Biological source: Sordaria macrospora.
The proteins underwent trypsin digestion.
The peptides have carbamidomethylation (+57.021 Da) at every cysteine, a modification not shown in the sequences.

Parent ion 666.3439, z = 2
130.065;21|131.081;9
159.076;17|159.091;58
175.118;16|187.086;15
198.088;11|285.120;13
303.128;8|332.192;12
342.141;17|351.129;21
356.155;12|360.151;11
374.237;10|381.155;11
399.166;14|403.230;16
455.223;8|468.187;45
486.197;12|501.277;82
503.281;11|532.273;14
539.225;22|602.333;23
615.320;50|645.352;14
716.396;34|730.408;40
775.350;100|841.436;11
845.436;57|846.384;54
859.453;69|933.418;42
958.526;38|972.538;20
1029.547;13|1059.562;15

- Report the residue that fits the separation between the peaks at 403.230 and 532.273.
  Delta = 129.043; match: glutamate (E) (residue mass 129.043).

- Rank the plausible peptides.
  1) ASGSAIEAIEAAGGK, 0.99

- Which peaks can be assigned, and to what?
  131.081  a2
159.076  b2
198.088  b3-H2O
285.120  b4-H2O
303.128  b4
332.192  y4
356.155  b5-H2O
403.230  y5
532.273  y6
645.352  y7
716.396  y8
845.436  y9
958.526  y10
1029.547  y11

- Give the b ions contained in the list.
  b2 and b4.

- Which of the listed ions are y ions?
  y4, y5, y6, y7, y8, y9, y10 and y11.

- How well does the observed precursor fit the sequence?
  m/z calculated: 666.3437. Resulting error: +0.3 ppm.

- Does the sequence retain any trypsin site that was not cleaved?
  No missed sites.